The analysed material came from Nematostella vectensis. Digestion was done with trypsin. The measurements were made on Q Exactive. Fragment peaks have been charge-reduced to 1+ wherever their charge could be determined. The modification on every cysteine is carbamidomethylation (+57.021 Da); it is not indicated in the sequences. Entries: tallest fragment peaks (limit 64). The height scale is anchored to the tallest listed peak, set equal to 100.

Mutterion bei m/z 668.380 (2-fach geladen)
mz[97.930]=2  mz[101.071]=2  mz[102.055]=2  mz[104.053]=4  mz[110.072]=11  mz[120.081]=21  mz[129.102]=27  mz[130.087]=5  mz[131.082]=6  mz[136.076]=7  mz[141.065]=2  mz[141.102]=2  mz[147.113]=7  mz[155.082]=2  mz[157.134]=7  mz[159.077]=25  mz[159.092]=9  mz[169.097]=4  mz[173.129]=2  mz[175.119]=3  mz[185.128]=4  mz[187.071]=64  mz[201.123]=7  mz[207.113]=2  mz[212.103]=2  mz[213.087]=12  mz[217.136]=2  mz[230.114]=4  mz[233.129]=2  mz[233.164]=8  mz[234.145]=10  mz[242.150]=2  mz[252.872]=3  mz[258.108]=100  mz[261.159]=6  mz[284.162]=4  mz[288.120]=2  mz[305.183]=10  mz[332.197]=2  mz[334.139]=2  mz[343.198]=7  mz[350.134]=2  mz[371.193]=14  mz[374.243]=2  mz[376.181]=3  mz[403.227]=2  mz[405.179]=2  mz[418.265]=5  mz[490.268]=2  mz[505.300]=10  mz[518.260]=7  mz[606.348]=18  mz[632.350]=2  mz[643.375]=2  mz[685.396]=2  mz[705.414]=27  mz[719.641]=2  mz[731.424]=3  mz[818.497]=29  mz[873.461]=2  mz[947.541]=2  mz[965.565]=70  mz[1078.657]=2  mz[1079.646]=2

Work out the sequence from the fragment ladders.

Precursor at m/z 668.380 and 2+, hence neutral mass 1334.745 Da.

y series (read from the C-terminus; start 19.018, water plus a proton):
y1 147.113: +128.095 = K
y2 234.145: +87.032 = S
y3 305.183: +71.038 = A
y4 418.265: +113.082 = L/I
y5 505.300: +87.035 = S
y6 606.348: +101.048 = T
y7 705.414: +99.066 = V
y8 818.497: +113.083 = L/I
y9 965.565: +147.068 = F
y10 1078.657: +113.092 = L/I
From the final y ion to the whole peptide (MH+): 257.10 = a gap (could be C(+57.02) + P, or E + Q, in either order)

b fragments, read from the N-terminus, starting with one proton (1.007):
b? 187.071: +186.064 = a gap (could be W, or A + D, or E + G, in either order)
b? 258.108: +71.037 = A
b? 371.193: +113.085 = L/I
b? 518.260: +147.067 = F

Result: [186.064 Da]ALFLVTSLASK, incomplete where a mass is shown. Mass does not tell L from I, so L stands for either.

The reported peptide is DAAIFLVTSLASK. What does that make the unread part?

186.064 = DA (calculated 186.064)
The whole peptide comes to 1334.745 Da, against 1334.745 measured.

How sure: high
Peak assignments:
ion	m/z
y1	147.113
y2	234.145
y3	305.183
y4	418.265
y5	505.300
y6	606.348
y7	705.414
y8	818.497
y9	965.565
y10	1078.657
b2	187.071
b3	258.108
b4	371.193
b5	518.260
y1-H2O	129.102
y1-NH3	130.087
a2	159.077
a3	230.114
a4	343.198
a5	490.268
AI-CO internal	157.134
VT-CO internal	173.129
AI internal	185.128
VT internal	201.123
IF-CO internal	233.164
IF internal	261.159
AIF internal	332.197
IFL internal	374.243
imm F	120.081